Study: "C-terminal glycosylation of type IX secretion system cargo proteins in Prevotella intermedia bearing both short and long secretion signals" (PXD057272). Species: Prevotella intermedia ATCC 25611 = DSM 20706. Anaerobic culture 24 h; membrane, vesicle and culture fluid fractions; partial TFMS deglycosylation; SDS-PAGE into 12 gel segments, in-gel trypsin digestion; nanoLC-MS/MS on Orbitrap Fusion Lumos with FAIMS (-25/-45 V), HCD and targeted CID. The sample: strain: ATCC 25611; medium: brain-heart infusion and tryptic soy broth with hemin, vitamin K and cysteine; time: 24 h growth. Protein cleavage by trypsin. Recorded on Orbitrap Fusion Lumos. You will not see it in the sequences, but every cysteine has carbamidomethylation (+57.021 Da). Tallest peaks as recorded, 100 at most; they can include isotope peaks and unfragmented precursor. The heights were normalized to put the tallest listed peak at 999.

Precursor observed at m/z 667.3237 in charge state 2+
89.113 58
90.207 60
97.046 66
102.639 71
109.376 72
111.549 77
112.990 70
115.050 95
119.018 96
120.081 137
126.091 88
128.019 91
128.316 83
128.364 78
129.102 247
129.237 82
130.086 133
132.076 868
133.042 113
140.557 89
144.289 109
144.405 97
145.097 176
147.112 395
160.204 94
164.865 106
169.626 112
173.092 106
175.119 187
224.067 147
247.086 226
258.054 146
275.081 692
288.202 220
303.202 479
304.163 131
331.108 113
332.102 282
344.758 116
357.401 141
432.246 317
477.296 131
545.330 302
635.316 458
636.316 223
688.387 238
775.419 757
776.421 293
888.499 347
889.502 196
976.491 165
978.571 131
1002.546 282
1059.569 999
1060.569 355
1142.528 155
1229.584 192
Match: NCGNLSE(+14.02)IEGVK, probable
Mods: methylation on E7; Theoretical neutral mass: 1332.6344 Da; Precursor mass error: -1.1 ppm; Matched intensity: 55%; Neutral mass: 1332.633 Da; Residues whose order the peaks leave open: N1-C2, G10-V11
Ions assigned:
| m/z | ion |
|---|---|
| 129.102 | y1-H2O |
| 130.086 | y1-NH3 |
| 133.042 | immonium C(cam) |
| 147.112 | y1 |
| 247.086 | a2 |
| 258.054 | b2-NH3 |
| 275.081 | b2 |
| 303.202 | y3 |
| 332.102 | b3 |
| 432.246 | y4 |
| 545.330 | y5 |
| 688.387 | y6 |
| 775.419 | y7 |
| 776.421 | y7 isotope |
| 888.499 | y8 |
| 889.502 | y8 isotope |
| 1002.546 | y9 |
| 1059.569 | y10 |
| 1060.569 | y10 isotope |